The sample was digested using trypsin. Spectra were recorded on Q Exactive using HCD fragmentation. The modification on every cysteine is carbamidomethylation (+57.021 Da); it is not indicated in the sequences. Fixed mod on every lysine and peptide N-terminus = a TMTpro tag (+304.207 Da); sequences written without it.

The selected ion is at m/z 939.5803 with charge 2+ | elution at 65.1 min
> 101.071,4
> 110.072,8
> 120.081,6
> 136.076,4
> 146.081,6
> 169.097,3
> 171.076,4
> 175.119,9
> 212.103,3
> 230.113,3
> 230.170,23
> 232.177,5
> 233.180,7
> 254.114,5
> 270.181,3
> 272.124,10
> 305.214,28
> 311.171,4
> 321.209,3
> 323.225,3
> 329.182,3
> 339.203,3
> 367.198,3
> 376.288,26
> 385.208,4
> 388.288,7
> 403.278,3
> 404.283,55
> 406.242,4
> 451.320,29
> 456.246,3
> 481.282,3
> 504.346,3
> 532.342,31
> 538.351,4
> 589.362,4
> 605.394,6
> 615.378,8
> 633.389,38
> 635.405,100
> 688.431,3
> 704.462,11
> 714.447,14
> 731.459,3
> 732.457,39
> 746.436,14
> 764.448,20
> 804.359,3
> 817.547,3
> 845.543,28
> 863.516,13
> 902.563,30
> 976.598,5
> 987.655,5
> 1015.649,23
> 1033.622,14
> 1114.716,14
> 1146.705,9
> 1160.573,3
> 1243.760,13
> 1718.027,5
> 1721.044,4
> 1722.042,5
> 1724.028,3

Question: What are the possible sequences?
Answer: VQTVLGLVEPSK
Confidence: very strong

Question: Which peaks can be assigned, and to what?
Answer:
- 101.071: immonium Q
- 212.103: int QT-18
- 230.113: int QT
- 270.181: int VLG
- 305.214: tag ion
- 311.171: int QTV-18
- 329.182: int QTV
- 376.288: a1
- 404.283: b1
- 451.320: y1
- 504.346: a2
- 532.342: b2
- 538.351: y2
- 605.394: a3
- 615.378: b3-18
- 633.389: b3
- 635.405: y3
- 704.462: a4
- 714.447: b4-18
- 732.457: b4
- 746.436: y4-18
- 764.448: y4
- 817.547: a5
- 845.543: b5
- 863.516: y5
- 902.563: b6
- 976.598: y6
- 987.655: a7
- 1015.649: b7
- 1033.622: y7
- 1114.716: b8
- 1146.705: y8
- 1243.760: b9

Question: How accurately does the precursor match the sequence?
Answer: Error -1.2 ppm vs. calculated m/z 939.5814.

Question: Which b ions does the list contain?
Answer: b1, b2, b3, b4, b5, b6, b7, b8 and b9.

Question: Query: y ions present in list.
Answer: y1, y2, y3, y4, y5, y6, y7 and y8.

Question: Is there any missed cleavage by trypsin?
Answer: Zero missed sites.